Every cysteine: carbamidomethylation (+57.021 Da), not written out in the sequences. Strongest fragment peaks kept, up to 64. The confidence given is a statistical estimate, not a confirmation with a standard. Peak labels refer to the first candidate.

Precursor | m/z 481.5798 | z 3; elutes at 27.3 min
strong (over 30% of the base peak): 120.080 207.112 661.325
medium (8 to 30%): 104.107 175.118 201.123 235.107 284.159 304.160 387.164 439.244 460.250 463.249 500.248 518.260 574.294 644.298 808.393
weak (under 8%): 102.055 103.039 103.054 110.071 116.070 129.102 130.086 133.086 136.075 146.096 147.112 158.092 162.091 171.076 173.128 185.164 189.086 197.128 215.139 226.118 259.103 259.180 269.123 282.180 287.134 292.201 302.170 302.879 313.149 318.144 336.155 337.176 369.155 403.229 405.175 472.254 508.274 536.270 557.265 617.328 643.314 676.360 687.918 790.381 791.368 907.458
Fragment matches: immonium E at 102.055 | immonium F at 120.080 | y1-NH3 at 158.092 | internal TS-H2O at 171.076 | internal SL-CO at 173.128 | y1 at 175.118 | internal TS at 189.086 | internal SL at 201.123 | a2 at 207.112 | b2 at 235.107 | internal SNG at 259.103 | internal TSL-H2O at 284.159 | y2-NH3 at 287.134 | internal TSL at 302.170 | y2 at 304.160 | b3-H2O at 318.144 | b3 at 336.155 | y3 at 403.229 | b4-H2O at 405.175 | y4 at 460.250 | a5 at 508.274 | b5-H2O at 518.260 | b5 at 536.270 | y5-NH3 at 557.265 | y5 at 574.294 | b6-H2O at 617.328 | y6-H2O at 643.314 | y6-NH3 at 644.298 | y6 at 661.325 | y7-H2O at 790.381 | y7-NH3 at 791.368 | y7 at 808.393 | y8 at 907.458
Peptide call: SFTSLVFSNGVER (prob. 99%)
PTMs: none
Monoisotopic mass: 1441.7201 Da
Error: -1.8 ppm
Share of listed intensity explained: 72%
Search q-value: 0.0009
Source protein: Titin (Ttn, A2ASS6)
Residues: 32870-32882
Organism: Mus musculus
Precursor neutral mass: 1441.718 Da
Residues whose order the peaks leave open: S1-F2, S4-L5

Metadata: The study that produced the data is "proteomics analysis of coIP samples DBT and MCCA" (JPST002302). The sample under study is from Mus musculus. Recorded for this sample: genotype: wild type; treatment: anti-MCCA antibody pull-down. Digestion enzyme: trypsin. The fragmentation method was HCD, and the measurements were made on Q Exactive.